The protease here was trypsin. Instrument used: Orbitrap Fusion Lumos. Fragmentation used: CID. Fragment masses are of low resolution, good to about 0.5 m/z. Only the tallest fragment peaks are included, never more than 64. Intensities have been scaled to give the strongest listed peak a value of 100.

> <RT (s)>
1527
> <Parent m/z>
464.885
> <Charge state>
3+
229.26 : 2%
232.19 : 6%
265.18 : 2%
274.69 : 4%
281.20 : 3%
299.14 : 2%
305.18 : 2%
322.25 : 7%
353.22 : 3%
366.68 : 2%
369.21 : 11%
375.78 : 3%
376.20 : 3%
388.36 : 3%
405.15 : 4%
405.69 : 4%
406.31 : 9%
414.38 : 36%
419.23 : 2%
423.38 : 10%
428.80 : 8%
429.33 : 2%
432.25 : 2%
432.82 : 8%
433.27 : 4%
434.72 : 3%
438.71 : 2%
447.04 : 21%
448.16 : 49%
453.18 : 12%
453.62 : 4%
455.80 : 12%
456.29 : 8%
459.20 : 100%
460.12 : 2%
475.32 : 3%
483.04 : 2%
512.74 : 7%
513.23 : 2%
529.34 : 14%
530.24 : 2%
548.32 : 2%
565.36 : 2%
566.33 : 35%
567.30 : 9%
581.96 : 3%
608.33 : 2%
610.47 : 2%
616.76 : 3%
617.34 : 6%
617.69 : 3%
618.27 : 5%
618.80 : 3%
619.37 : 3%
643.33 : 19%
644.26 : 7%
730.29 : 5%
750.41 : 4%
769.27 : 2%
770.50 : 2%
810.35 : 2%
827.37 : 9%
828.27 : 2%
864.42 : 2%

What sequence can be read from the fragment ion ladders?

The precursor appears at m/z 464.885 with charge 3+; its neutral mass is 1391.633 Da.

y series | from C-terminus | start H2O + H+ (19.018):
y2 232.19: +213.17 = possibly G + R, or N + V (order not shown)
y3 369.21: +137.02 = H
y4 529.34: +160.13 = C(+57.02)
y5 643.33: +113.99 = N
y6 730.29: +86.96 = S
y7 827.37: +97.08 = P
Delta mass, final y ion to intact peptide (MH+): 565.27 = possibly C(+57.02) + T, or F + N, or M(+15.99) + N, after taking off the terminal +304.21 (order not shown)

b series | from N-terminus | start H+ (1.007):
b1 406.31: +405.30 = T with the terminal +304.21
b2 566.33: +160.02 = C(+57.02)
b4 750.41: +184.08 = possibly A + L/I, or P + S (order not shown)
b5 864.42: +114.01 = N

Reading, N- to C-terminus: [TMTpro]-TC[Carbamidomethyl]PSNC[Carbamidomethyl]H<213.17> (unresolved stretches are given as masses).

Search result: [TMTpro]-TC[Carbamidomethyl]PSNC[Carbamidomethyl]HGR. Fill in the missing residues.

Gap 213.17 -> GR (213.123)
The peptide's calculated mass is 1391.636 Da.

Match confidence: 99%
Fragment ions: 232.19 = y2, 322.25 = y5++, 369.21 = y3, 375.78 = b4++, 406.31 = b1, 414.38 = y7++, 432.82 = b5++, 459.20 = prec-H2O+++, 512.74 = b6++, 529.34 = y4, 530.24 = y4 isotope, 548.32 = b2-H2O, 566.33 = b2, 567.30 = b2 isotope, 643.33 = y5, 644.26 = y5 isotope, 730.29 = y6, 750.41 = b4, 827.37 = y7, 828.27 = y7 isotope, 864.42 = b5